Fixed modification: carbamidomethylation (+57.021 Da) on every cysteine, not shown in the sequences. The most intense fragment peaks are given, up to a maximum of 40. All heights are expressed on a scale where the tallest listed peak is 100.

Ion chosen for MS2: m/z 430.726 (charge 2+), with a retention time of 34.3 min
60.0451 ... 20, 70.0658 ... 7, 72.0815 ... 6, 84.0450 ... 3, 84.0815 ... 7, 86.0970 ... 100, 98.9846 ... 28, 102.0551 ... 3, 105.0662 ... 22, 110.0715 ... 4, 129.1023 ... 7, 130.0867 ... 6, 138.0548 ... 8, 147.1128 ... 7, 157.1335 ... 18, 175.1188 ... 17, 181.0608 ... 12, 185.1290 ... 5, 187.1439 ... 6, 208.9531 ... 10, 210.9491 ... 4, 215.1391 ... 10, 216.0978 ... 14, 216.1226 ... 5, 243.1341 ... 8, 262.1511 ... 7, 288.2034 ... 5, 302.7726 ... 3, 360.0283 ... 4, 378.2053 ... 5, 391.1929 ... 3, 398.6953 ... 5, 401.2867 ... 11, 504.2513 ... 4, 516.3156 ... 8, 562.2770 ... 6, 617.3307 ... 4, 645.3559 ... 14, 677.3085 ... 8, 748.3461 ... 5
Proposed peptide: SQEDLLR [0.99]
Mods: none
Elemental formula: C35H61N11O14
Calculated monoisotopic mass: 859.4399 Da
Intensity explained: 47%
Bonds covered: 5 of 6
Marked peaks:
m/z 175.12: y1
m/z 288.20: y2
m/z 401.29: y3
m/z 516.32: y4
m/z 645.36: y5
m/z 216.10: b2
m/z 378.21: y6-H2O++
m/z 60.05: a1
m/z 84.05: imm. E-H2O
m/z 86.10: imm. L/I
m/z 102.06: imm. E

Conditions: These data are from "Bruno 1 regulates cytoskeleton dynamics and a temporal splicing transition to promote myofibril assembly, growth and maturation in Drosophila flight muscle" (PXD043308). The sample derives from Drosophila melanogaster. Experimental condition: material: flight muscle. Proteolysis was carried out with trypsin. Fragmentation was carried out by HCD, with Q Exactive HF as the instrument.